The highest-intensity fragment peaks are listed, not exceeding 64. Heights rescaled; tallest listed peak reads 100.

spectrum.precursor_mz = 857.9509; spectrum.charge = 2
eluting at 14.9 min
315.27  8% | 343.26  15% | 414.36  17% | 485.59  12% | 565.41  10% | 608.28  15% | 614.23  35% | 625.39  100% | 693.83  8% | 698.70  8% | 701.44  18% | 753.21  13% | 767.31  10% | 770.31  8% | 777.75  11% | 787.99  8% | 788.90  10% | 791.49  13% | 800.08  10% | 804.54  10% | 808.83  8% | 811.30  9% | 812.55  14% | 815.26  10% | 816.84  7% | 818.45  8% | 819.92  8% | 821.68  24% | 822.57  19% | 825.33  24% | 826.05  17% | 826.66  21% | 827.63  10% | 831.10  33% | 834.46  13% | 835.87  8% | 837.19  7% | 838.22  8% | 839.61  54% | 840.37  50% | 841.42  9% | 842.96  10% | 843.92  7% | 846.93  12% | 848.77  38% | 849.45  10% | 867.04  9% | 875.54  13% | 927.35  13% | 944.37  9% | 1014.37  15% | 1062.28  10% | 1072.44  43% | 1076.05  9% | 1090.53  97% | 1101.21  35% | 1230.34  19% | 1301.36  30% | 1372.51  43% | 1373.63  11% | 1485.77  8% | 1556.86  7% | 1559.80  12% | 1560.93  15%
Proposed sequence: (tmt)-LAAESSSSQPPQQR
Probability: 99%
PTMs: a TMT 6/10/11-plex tag on the N-terminus
Molecular formula: C68[13C]4H120N21[15N]O26
Error: +1.4 ppm
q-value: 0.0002
From protein: Dystrobrevin alpha (DTNA, Q9Y4J8)
Position in protein: 444-457
Protein's organism: Homo sapiens
Precursor neutral mass: 1713.887 Da
Order taken from the database: P10-R14
Ion assignments:
315.27  8% "a1" | 343.26  15% "b1" | 414.36  17% "b2" | 485.59  12% "none" | 565.41  10% "none" | 608.28  15% "y5-NH3" | 614.23  35% "b4" | 625.39  100% "y5" | 693.83  8% "none" | 698.70  8% "none" | 701.44  18% "b5" | 753.21  13% "y6" | 767.31  10% "none" | 770.31  8% "b6-H2O" | 777.75  11% "none" | 787.99  8% "none" | 788.90  10% "none" | 791.49  13% "none" | 800.08  10% "none" | 804.54  10% "none" | 808.83  8% "none" | 811.30  9% "none" | 812.55  14% "none" | 815.26  10% "none" | 816.84  7% "none" | 818.45  8% "none" | 819.92  8% "none" | 821.68  24% "none" | 822.57  19% "none" | 825.33  24% "none" | 826.05  17% "none" | 826.66  21% "none" | 827.63  10% "none" | 831.10  33% "none" | 834.46  13% "none" | 835.87  8% "none" | 837.19  7% "none" | 838.22  8% "none" | 839.61  54% "none" | 840.37  50% "y7" | 841.42  9% "y7 M+1" | 842.96  10% "none" | 843.92  7% "none" | 846.93  12% "none" | 848.77  38% "p-H2O++" | 849.45  10% "none" | 867.04  9% "none" | 875.54  13% "b7" | 927.35  13% "y8" | 944.37  9% "b8-H2O" | 1014.37  15% "y9" | 1062.28  10% "none" | 1072.44  43% "b9-H2O" | 1076.05  9% "none" | 1090.53  97% "b9" | 1101.21  35% "y10" | 1230.34  19% "y11" | 1301.36  30% "y12" | 1372.51  43% "y13" | 1373.63  11% "y13 M+1" | 1485.77  8% "none" | 1556.86  7% "none" | 1559.80  12% "none" | 1560.93  15% "none"

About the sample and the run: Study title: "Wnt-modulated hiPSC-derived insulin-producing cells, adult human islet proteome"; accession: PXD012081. In terms of species, the sample is from Homo sapiens. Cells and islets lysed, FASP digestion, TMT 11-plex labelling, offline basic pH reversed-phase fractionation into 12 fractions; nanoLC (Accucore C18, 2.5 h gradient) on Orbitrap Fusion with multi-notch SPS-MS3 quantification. Sample details: run type: fraction series; material: hiPSC-derived pancreatic endocrine cells and adult pancreatic islets (mixed in TMT pool); extract: basic pH reversed-phase peptide fraction. Enzymatic digestion was performed using trypsin. The peptide ions were fragmented by CID; the mass spectrometer was Orbitrap Fusion. Fragments were measured at unit resolution, so match them within 0.5 m/z.